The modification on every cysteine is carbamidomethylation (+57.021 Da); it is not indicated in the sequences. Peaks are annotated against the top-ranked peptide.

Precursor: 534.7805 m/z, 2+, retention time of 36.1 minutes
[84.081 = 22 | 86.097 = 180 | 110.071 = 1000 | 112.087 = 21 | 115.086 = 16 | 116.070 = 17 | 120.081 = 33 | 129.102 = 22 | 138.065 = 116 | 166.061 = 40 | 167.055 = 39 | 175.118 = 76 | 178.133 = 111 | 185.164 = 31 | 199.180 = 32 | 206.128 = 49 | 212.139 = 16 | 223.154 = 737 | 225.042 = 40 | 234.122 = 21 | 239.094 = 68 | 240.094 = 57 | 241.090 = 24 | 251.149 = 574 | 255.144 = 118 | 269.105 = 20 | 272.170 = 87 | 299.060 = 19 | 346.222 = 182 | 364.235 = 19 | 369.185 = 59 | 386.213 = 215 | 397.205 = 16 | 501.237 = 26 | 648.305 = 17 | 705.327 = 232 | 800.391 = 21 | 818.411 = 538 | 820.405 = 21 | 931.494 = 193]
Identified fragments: 86.097 -> imm L/I, 110.071 -> imm H, 112.087 -> imm R-NH3, 120.081 -> imm F, 175.118 -> y_1, 223.154 -> a_2, 251.149 -> b_2, 255.144 -> y_2-NH3, 272.170 -> y_2, 346.222 -> b_3-H2O, 364.235 -> b_3, 369.185 -> y_3-NH3, 386.213 -> y_3, 501.237 -> y_4, 648.305 -> y_5, 705.327 -> y_6, 818.411 -> y_7, 931.494 -> y_8
First choice: HLLGFDNPR [confident, 99%]
Calculated monoisotopic mass: 1067.5512 Da
Precursor mass error: -4.5 ppm
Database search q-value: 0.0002
Protein's organism: Nitrospira moscoviensis
Order not fixed by the main ion series: none

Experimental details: Derived from Nitrospira moscoviensis. Conditions of this sample: run type: fraction series; strain: M-1; genome: NZ_CP011801.1; material: cells; medium: NOB mineral salts medium with nitrite; setting: membrane bioreactor, steady state; extract: soluble protein fraction, high pH reversed-phase fractionated; fraction: high pH fraction 5. Digestion was done with trypsin. Run on Q Exactive.